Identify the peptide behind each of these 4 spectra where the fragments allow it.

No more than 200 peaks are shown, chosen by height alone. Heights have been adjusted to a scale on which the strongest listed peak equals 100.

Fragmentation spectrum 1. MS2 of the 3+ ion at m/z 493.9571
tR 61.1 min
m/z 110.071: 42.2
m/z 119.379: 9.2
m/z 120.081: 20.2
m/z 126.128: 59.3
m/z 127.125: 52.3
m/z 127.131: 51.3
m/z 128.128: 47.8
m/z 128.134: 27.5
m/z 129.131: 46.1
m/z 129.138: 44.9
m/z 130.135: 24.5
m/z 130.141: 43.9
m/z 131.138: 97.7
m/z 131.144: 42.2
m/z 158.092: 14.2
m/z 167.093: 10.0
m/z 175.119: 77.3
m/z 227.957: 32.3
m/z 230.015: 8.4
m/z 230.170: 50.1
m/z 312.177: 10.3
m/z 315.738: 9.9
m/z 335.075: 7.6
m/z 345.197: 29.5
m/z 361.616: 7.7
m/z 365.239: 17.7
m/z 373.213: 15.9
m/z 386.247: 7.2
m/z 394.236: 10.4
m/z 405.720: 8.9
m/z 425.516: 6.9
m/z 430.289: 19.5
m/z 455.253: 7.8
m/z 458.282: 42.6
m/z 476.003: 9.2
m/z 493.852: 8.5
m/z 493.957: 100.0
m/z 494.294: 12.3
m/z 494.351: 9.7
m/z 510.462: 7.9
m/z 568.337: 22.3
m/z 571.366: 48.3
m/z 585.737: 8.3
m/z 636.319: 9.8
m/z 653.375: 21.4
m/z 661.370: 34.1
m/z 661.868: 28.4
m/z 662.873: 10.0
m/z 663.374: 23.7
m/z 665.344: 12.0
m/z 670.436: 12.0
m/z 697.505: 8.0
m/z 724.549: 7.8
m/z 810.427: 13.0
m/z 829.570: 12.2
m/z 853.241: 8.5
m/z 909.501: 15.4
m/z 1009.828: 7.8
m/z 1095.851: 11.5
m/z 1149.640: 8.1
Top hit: (tmt)-DLITM(ox)EK(tmt)R (0.30)
Fragment assignments: {"126.128": "reporter ion", "127.125": "reporter ion", "127.131": "reporter ion", "128.128": "reporter ion", "128.134": "reporter ion", "129.131": "reporter ion", "129.138": "reporter ion", "130.135": "reporter ion", "130.141": "reporter ion", "131.138": "reporter ion", "131.144": "reporter ion", "158.092": "y1-17", "175.119": "y1", "230.170": "intact tag", "345.197": "b1", "430.289": "a2", "455.253": "y5^2", "458.282": "b2", "493.957": "precursor^3", "494.294": "precursor^3 isotope", "568.337": "y7^2", "571.366": "b3", "653.375": "b7^2", "909.501": "y5"}

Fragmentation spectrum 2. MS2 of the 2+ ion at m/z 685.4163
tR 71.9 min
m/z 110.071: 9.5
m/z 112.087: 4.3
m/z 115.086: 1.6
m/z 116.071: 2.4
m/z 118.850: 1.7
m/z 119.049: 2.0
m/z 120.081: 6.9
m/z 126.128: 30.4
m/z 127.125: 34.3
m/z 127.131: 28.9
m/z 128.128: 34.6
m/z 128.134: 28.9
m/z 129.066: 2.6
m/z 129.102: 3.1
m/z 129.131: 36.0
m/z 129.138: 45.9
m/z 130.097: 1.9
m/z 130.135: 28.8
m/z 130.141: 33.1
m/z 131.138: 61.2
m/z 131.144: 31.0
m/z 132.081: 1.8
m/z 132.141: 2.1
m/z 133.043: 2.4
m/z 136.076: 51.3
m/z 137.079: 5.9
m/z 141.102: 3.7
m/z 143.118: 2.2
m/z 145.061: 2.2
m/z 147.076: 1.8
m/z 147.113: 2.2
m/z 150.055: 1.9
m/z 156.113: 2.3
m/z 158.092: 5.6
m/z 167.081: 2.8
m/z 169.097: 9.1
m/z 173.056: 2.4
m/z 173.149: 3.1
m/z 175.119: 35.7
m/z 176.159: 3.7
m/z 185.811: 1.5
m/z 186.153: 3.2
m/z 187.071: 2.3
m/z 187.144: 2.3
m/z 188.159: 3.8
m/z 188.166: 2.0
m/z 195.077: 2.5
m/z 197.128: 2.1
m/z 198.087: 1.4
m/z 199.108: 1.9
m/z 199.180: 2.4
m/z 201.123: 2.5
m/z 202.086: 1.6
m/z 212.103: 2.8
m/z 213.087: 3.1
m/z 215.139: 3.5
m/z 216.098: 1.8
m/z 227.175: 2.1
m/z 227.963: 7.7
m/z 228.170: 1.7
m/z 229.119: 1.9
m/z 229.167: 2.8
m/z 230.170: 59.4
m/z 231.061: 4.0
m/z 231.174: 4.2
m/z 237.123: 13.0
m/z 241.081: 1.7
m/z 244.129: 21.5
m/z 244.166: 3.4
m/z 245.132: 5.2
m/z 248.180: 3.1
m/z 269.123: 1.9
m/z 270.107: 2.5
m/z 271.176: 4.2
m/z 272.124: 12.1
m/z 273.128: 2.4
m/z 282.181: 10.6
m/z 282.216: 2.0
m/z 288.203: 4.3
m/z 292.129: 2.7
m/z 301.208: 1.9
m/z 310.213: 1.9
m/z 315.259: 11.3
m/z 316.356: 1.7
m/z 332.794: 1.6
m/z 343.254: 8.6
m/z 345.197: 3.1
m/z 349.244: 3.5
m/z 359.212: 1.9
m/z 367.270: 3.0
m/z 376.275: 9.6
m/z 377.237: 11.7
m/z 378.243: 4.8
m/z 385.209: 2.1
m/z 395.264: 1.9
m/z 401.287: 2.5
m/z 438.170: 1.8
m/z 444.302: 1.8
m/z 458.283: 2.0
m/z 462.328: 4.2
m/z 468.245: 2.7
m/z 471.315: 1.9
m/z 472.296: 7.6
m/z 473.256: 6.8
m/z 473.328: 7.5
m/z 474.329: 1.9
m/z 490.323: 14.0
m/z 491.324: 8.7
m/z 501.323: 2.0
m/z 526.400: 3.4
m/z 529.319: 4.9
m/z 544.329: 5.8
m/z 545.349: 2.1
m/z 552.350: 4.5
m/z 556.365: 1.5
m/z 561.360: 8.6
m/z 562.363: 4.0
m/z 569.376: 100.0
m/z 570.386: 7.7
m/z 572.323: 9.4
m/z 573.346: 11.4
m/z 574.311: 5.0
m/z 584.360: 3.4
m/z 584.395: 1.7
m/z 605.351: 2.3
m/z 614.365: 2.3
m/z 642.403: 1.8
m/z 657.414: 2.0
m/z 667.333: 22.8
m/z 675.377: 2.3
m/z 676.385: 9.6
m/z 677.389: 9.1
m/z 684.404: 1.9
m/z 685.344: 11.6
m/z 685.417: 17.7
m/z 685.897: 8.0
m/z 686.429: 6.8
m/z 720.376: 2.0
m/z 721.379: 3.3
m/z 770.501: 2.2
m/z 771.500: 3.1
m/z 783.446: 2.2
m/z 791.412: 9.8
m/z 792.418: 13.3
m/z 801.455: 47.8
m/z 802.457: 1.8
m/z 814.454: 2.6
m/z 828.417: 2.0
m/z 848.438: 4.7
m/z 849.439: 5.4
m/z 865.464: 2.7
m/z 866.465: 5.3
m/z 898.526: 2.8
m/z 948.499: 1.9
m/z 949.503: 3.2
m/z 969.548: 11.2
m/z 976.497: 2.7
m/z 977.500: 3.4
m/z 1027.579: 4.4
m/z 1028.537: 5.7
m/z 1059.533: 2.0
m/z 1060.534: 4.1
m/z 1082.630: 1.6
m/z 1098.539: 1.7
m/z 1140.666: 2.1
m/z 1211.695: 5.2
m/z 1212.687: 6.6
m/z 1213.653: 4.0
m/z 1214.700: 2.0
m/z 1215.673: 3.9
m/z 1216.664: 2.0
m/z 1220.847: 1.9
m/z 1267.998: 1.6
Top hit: (tmt)-IETLDPALIR (0.80)
Fragment assignments: {"112.087": "imm R-17", "126.128": "reporter ion", "127.125": "reporter ion", "127.131": "reporter ion", "128.128": "reporter ion", "128.134": "reporter ion", "129.131": "reporter ion", "129.138": "reporter ion", "130.135": "reporter ion", "130.141": "reporter ion", "131.138": "reporter ion", "131.144": "reporter ion", "132.141": "reporter ion isotope", "158.092": "y1-17", "175.119": "y1", "230.170": "intact tag", "231.174": "intact tag isotope", "271.176": "y2-17", "282.181": "internal PAL", "288.203": "y2", "315.259": "a1", "343.254": "b1", "395.264": "internal PALI", "401.287": "y3", "444.302": "a2", "472.296": "b2", "545.349": "a3", "552.350": "y5-17", "569.376": "y5", "573.346": "b3", "685.417": "precursor^2", "783.446": "b5-18", "801.455": "b5", "802.457": "b5 isotope", "898.526": "y8", "969.548": "b7", "1027.579": "y9", "1082.630": "b8"}

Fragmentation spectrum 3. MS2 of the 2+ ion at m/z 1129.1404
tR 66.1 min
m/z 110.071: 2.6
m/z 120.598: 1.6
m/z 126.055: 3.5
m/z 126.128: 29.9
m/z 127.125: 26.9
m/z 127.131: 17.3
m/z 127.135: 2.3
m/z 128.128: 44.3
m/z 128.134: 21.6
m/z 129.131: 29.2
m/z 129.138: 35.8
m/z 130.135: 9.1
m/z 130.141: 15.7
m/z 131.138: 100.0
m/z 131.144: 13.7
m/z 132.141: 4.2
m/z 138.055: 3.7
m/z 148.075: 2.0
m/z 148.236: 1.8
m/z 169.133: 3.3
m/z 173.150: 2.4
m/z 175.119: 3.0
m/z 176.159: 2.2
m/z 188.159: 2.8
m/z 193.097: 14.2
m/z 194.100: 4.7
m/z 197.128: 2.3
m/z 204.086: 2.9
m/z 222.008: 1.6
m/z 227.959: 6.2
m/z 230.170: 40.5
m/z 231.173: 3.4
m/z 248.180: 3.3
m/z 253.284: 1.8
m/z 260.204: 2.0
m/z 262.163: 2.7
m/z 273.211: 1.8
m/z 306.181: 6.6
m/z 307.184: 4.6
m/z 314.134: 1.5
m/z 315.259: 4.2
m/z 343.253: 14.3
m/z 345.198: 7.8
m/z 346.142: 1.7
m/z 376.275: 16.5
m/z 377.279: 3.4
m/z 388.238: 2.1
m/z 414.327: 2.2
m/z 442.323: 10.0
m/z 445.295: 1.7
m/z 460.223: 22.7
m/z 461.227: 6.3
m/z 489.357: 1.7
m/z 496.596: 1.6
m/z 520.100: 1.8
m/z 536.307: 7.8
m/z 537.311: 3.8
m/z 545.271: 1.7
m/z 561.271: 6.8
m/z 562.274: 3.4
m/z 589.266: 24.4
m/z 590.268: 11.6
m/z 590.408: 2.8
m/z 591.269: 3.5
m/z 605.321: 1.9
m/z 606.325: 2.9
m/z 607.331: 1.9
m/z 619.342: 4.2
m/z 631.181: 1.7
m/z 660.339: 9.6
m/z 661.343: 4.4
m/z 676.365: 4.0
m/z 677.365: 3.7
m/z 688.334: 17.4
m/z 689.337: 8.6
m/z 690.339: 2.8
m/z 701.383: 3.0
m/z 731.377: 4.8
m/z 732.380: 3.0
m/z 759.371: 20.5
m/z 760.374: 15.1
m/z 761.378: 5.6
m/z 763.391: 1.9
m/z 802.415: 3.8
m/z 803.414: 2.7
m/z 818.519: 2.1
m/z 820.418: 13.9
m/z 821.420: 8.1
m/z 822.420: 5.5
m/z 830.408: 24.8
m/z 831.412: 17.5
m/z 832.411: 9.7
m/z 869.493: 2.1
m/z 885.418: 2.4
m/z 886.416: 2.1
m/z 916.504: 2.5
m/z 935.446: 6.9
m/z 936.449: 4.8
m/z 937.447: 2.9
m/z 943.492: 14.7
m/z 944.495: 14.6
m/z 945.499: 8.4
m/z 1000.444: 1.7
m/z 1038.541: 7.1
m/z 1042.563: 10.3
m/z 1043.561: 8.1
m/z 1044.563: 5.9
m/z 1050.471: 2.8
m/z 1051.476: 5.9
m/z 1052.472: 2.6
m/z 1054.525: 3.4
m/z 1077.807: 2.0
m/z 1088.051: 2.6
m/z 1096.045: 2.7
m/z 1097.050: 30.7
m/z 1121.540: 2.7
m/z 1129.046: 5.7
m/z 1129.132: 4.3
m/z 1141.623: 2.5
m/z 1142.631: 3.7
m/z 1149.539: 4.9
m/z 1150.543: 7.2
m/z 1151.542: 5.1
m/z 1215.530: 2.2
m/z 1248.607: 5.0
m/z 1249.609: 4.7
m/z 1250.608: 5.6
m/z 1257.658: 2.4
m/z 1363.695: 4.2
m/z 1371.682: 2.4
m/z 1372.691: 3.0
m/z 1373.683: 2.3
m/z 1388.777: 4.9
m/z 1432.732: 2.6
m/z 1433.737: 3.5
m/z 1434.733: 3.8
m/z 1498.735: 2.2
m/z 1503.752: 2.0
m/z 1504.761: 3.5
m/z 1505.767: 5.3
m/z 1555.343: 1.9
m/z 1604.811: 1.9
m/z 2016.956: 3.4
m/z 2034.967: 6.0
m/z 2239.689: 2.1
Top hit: (tmt)-IVPSENPGDVTTVETIK(tmt) (0.75)
Fragment assignments: {"126.128": "reporter ion", "127.125": "reporter ion", "127.131": "reporter ion", "127.135": "reporter ion", "128.128": "reporter ion", "128.134": "reporter ion", "129.131": "reporter ion", "129.138": "reporter ion", "130.135": "reporter ion", "130.141": "reporter ion", "131.138": "reporter ion", "131.144": "reporter ion", "132.141": "reporter ion isotope", "230.170": "intact tag", "231.173": "intact tag isotope", "315.259": "a1", "343.253": "b1", "376.275": "y1", "377.279": "y1 isotope", "414.327": "a2", "442.323": "b2", "489.357": "y2", "590.408": "y3", "818.519": "y5", "869.493": "b6", "1129.132": "precursor^2", "1388.777": "y11"}

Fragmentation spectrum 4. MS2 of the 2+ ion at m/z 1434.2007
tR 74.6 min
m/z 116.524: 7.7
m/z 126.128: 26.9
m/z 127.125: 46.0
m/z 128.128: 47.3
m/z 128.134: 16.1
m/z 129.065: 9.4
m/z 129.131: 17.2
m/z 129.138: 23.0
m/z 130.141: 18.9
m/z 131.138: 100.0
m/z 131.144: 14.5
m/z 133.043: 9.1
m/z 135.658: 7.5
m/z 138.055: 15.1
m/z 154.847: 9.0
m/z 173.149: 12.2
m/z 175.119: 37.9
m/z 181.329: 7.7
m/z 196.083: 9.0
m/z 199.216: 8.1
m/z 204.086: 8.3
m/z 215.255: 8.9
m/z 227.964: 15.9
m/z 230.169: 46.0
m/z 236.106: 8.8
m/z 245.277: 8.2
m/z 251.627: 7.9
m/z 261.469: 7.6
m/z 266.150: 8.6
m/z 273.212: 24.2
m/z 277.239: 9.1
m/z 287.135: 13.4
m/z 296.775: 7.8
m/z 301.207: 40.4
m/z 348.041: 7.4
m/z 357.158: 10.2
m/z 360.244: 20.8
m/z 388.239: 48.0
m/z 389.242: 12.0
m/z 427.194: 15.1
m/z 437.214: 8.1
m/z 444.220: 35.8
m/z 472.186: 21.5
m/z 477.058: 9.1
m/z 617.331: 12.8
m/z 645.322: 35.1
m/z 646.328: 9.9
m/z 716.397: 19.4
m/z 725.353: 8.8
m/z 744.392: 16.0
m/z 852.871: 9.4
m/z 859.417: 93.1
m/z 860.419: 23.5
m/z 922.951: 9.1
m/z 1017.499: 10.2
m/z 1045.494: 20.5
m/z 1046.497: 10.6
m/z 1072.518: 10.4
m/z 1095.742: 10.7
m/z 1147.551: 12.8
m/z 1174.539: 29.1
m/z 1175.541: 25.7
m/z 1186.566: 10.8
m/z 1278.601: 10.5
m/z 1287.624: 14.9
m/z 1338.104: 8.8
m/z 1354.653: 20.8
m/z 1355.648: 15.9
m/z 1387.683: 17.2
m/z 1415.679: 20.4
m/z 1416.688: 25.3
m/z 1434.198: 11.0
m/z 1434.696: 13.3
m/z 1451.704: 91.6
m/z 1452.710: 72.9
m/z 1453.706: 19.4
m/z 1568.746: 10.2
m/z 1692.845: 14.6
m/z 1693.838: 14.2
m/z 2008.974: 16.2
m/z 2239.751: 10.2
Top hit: none found

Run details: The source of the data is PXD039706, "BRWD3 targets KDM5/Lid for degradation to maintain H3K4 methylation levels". Sample species: Drosophila melanogaster. Experimental condition: material: embryos; time: 18-24 h after egg laying; extract: anti-HA immunoprecipitation; mixed conditions: BRWD3-HA IP and Oregon-R control IP, 3 replicates each. Enzyme: trypsin. For these measurements the instrument was Orbitrap Fusion and fragmentation was done by HCD.